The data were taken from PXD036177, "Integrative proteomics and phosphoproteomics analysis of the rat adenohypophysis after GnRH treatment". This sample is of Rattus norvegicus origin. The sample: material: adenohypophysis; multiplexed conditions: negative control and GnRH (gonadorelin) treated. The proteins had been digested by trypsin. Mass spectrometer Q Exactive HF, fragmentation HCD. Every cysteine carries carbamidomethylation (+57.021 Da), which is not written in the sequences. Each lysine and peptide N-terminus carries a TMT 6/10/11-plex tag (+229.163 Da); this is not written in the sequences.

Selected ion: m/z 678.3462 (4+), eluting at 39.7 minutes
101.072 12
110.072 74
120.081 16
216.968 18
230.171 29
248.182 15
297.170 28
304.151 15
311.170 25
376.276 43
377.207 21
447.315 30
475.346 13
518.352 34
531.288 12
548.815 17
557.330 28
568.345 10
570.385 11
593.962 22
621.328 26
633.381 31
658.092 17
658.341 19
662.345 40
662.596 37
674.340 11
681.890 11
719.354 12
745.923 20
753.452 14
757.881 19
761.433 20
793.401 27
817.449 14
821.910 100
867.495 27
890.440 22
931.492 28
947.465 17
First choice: M[Oxidation]PFPVNHGASSEDSLLQDAAK and a sodium ion in place of a proton (+21.982 Da), position not fixed by the fragments
Match probability: 90%
Source protein: Ubiquitin carboxyl-terminal hydrolase isozyme L1 (Uchl1, Q00981)
Residues: 179-199
Annotation: {"y14++": 821.910, "Imm-H": 110.072, "y1": 376.276, "parent-CH4SO++++": 662.345, "parent-CH4SO++++ M+1": 662.596, "y3": 518.352, "y4": 633.381, "y2": 447.315, "tag ion": 230.171, "b6": 931.492, "b3-CH4SO": 557.330, "b6-CH4SO": 867.495, "y13++": 793.401, "b3": 621.328, "PVN internal": 311.170, "y15++": 890.440, "y15+++": 593.962, "b1": 377.207, "y5": 761.433, "y12++": 757.881, "y16++": 947.465, "Imm-F": 120.081, "b5-CH4SO": 753.452, "b5": 817.449, "Imm-Q": 101.072}